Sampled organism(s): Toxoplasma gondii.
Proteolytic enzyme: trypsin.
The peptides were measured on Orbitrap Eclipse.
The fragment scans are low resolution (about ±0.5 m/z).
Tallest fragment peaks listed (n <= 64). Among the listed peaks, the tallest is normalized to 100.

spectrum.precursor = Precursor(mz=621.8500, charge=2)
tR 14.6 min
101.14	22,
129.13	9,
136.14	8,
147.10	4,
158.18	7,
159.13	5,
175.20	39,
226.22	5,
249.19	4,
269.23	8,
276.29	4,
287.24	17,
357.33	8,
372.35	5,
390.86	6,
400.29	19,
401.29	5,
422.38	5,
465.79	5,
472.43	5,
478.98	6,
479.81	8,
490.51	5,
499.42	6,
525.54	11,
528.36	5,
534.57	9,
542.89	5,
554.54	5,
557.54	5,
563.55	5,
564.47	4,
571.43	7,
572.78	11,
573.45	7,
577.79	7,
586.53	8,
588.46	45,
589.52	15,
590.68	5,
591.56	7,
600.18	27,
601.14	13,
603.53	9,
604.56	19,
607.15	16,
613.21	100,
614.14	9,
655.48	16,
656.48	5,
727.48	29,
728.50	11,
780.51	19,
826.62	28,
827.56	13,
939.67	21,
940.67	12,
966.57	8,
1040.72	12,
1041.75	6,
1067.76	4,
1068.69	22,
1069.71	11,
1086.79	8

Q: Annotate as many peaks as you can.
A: 175.20 = y1 +R, 588.46 = y6, 422.38 = y8²⁺ +VR, 478.98 = y9²⁺ +L, 542.89 = y10²⁺ +Q, 586.53 = y11²⁺ +S, 159.13 = b2 +AS, 287.24 = b3 +Q, 400.29 = b4 +L, 499.42 = b5 +V, 655.48 = b6 +R, 1068.69 = b11, 158.18 = y1-NH3, 571.43 = y6-NH3, 727.48 = y7-NH3, 826.62 = y8-NH3, 939.67 = y9-NH3, 1067.76 = y10-NH3, 269.23 = b3-H2O, 372.35 = a4, 1040.72 = a11, 613.21 = precursor-H2O²⁺, 401.29 = b4+i, 589.52 = y6+i, 656.48 = b6+i, 728.50 = y7-NH3+i, 827.56 = y8-NH3+i, 1069.71 = b11+i

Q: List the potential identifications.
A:
1. ASQLVRPSTGAR 99%

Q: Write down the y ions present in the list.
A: y1, y6, y8, y9, y10 and y11.

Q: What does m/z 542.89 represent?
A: What appears at m/z 542.89 is y10²⁺, namely the last 10 residues (QLVRPSTGAR), charge 2+.

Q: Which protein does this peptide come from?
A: Uncharacterized protein (TGRH88_061150, A0A7J6JUK9), residues 21 to 32.

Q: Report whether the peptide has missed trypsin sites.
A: There are none.